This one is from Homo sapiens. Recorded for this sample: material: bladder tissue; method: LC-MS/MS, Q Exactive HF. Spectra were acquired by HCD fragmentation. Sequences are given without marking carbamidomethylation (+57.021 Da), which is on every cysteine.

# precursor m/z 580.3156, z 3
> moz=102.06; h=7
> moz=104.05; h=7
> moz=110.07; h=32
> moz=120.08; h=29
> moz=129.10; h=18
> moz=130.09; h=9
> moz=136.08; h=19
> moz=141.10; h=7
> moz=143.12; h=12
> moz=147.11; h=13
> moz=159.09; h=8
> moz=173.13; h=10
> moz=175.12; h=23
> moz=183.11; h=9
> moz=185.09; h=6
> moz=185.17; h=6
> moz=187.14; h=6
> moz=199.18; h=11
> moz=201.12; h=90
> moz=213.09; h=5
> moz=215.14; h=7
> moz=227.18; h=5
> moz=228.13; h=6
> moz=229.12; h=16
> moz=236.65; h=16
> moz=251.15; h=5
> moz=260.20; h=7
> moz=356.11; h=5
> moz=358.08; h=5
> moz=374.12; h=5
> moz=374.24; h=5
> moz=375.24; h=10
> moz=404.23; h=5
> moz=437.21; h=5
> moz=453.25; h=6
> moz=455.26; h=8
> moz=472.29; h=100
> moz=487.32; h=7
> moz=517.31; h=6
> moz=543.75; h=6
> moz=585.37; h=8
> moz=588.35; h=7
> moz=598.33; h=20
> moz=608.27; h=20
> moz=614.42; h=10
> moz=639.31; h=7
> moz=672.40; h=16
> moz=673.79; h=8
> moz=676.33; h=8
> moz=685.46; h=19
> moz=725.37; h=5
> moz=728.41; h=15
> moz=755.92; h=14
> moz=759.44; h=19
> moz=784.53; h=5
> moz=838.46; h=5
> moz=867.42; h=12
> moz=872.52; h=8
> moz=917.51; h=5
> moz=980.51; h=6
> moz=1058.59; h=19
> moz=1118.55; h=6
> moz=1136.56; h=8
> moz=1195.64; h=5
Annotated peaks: 175.12: y1 +R, 375.24: y3 +SL, 472.29: y4 +P, 236.65: y4^2, 585.37: y5 +L, 672.40: y6 +S, 759.44: y7 +S, 872.52: y8 +L, 1058.59: y10 +GE, 1195.64: y11 +H, 598.33: y11^2, 755.92: y14^2 +TTL, 229.12: b2 +N[+0.9840]L, 867.42: b8, 980.51: b9 +L, 455.26: y4-NH3, 228.13: y4-NH3^2, 1136.56: b11-H2O, 201.12: a2, 185.09: int. PS, 187.14: int. LT-CO, 215.14: int. LT, 251.15: int. LH, 437.21: int. LHGE, 453.25: int. TTLH, 102.06: imm E, 110.07: imm H
Best hit: N[+0.9840]LTTLHGELSSLPSLR, 0.99
Formula: C75H127N21O26
Mass error: -0.7 ppm
Share of listed intensity explained: 59%
Bond coverage: 10 of 15
Protein: Protein flightless-1 homolog (FLII, Q13045)
Residues the ladder does not order: N1-L2, T3-L5, G7-E8, S14-L15